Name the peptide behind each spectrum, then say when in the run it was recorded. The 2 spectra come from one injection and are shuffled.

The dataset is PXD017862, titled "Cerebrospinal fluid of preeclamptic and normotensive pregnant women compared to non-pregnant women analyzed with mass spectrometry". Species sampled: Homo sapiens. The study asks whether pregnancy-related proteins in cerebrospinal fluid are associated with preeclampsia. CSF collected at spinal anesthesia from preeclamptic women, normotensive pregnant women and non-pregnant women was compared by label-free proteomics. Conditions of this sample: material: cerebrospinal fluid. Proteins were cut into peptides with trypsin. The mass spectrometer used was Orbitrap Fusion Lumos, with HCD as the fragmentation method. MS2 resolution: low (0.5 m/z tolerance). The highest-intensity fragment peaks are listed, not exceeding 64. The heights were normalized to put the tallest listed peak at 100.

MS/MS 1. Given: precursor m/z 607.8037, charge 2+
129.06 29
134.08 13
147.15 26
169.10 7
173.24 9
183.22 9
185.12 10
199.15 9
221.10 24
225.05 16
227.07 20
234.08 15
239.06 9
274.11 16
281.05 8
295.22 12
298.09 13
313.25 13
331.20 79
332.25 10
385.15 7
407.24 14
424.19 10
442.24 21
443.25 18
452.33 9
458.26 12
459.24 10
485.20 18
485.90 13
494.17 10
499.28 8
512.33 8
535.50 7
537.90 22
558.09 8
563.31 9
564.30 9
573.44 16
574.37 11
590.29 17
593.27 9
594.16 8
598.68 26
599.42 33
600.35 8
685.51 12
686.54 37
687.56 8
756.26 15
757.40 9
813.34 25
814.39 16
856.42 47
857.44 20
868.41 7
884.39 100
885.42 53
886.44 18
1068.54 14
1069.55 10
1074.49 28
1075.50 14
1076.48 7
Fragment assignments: y1 147.15, y2 234.08, y3 331.20, y5 459.24, y8 868.41, b5 593.27, b6 756.26, b7 813.34, b8 884.39, b10 1068.54, y5-NH3 442.24, a8 856.42, a1 or y1-H2O 129.06, parent-H2O^2 598.68, b6 isotope 757.40, b7 isotope 814.39, b8 isotope 885.42, b10 isotope 1069.55
Proposed sequence: RCSVFYGAPSK [secure]
Recorded at 19.2 min

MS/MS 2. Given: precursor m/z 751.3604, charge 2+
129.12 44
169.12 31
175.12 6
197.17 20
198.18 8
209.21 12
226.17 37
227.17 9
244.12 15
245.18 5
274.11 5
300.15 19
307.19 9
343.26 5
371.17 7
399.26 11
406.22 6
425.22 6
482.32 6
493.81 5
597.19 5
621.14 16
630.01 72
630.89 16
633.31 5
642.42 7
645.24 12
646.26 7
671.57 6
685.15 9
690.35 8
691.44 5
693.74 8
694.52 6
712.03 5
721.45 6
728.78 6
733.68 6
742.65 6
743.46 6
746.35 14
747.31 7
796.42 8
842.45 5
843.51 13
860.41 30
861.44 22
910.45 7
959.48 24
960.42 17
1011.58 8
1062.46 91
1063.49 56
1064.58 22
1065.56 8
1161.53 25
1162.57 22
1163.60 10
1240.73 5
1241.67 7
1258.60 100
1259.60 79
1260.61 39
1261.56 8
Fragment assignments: y1 175.12, y3 425.22, y4 482.32, y5 645.24, y6 746.35, y7 860.41, y8 959.48, y9 1062.46, y10 1161.53, y11 1258.60, y11^2 630.01, b2 244.12, b6 642.42, y7-H2O 842.45, y11-NH3 1241.67, b2-H2O 226.17, y5 isotope 646.26, y6 isotope 747.31, y8 isotope 960.42, y9 isotope 1063.49, y10 isotope 1162.57, y11 isotope 1259.60
Proposed sequence: DKPVCVNTYGSYR [secure]
Recorded at 23.4 min